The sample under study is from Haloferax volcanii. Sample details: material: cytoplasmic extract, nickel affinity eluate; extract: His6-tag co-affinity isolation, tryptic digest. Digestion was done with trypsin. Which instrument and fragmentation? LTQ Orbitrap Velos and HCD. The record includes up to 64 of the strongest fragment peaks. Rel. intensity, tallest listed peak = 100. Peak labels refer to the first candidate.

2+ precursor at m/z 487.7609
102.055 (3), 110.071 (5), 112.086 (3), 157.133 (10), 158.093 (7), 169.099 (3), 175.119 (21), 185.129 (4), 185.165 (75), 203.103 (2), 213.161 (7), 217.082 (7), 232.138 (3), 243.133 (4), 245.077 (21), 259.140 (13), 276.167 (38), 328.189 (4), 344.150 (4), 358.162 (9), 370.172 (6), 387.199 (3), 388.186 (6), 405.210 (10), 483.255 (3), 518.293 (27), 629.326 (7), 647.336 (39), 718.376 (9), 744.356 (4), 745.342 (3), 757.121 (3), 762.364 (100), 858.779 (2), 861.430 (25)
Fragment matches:
* 175.119 = y1 +R
* 276.167 = y2 +T
* 405.210 = y3 +E
* 518.293 = y4 +L
* 647.336 = y5 +E
* 762.364 = y6 +D
* 861.430 = y7 +V
* 213.161 = b2 +LV
* 328.189 = b3 +D
* 158.093 = y1-NH3
* 259.140 = y2-NH3
* 387.199 = y3-H2O
* 388.186 = y3-NH3
* 629.326 = y5-H2O
* 744.356 = y6-H2O
* 745.342 = y6-NH3
* 185.165 = a2
* 217.082 = DE-CO internal
* 243.133 = EL internal
* 245.077 = DE internal
* 358.162 = DEL internal
* 102.055 = Imm-E
* 112.086 = Imm-R-NH3
Rank 1: LVDELETR (confidence 0.99)
PTMs: none
Mass error: -0.8 ppm
Intensity explained: 89%
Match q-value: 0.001
Observed mass: 973.507 Da
Residues the ladder does not order: none